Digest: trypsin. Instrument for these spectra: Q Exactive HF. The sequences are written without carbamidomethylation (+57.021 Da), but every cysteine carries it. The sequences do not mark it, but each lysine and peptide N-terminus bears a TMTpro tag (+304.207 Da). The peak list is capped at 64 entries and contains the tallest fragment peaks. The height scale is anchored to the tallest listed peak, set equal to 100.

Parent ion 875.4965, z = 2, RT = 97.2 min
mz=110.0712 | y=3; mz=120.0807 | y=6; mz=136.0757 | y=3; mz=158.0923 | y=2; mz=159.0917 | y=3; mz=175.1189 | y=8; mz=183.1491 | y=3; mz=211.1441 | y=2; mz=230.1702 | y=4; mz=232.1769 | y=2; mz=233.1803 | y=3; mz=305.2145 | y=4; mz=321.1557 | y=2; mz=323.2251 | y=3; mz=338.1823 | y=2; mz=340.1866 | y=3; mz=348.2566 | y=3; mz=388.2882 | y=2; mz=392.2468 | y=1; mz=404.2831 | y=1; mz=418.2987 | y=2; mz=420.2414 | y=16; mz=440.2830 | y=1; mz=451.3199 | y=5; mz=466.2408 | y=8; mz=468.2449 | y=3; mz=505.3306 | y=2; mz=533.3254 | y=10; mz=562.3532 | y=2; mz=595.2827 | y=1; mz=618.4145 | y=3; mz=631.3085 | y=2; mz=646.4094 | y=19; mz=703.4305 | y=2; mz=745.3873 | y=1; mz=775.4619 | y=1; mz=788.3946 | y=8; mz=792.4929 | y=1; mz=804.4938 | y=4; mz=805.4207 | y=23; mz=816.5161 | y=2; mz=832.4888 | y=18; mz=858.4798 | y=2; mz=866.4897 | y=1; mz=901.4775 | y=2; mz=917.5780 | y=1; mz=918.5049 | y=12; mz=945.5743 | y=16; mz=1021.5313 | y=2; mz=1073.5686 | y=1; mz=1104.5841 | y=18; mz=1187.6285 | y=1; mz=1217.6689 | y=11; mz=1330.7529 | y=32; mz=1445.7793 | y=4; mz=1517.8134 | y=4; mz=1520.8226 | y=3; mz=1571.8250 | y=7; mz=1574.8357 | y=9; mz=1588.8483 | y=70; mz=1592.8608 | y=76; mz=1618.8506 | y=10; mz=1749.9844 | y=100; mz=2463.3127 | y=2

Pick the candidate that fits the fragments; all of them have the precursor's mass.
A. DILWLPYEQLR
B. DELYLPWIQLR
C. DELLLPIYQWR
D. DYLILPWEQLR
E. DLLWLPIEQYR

Answer: E
b and y ions with a match: 11 for A, 3 for B, 4 for C, 3 for D and 14 for E.

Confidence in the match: 99%
Peak identities:
175.1189: y1
338.1823: y2
466.2408: y3
595.2827: y4
805.4207: y6
918.5049: y7
1104.5841: y8
1217.6689: y9
1330.7529: y10
420.2414: b1
533.3254: b2
646.4094: b3
832.4888: b4
945.5743: b5
158.0923: y1-NH3
321.1557: y2-NH3
788.3946: y6-NH3
901.4775: y7-NH3
392.2468: a1
505.3306: a2
618.4145: a3
804.4938: a4
917.5780: a5
866.4897: parent-H2O^2+
1749.9844: parent
340.1866: int(PIE)
468.2449: int(PIEQ)
631.3085: int(PIEQY)
136.0757: imm(Y)
159.0917: imm(W)
305.2145: intact tag